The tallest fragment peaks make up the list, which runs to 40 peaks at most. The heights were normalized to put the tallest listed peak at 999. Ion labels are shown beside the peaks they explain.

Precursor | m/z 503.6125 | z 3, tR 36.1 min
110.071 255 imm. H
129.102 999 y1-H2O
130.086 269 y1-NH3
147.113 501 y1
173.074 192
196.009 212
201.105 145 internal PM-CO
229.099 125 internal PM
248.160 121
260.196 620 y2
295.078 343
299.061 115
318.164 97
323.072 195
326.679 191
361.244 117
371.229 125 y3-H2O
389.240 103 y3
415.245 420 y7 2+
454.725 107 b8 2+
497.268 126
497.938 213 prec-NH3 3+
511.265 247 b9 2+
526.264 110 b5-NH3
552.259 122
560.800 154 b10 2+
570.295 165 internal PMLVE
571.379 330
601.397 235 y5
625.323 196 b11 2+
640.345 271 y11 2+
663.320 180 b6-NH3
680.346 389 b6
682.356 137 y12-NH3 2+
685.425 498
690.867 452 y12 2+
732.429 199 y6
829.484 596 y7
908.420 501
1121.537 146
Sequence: KTAQNHPMLVELK (confidence 99%)
Theoretical neutral mass: 1507.8181 Da
Bonds covered: 9 of 12
Species: Homo sapiens
Residues whose order the peaks leave open: A3-H6

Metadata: Sample source (organism): Homo sapiens. Dissociation method: HCD.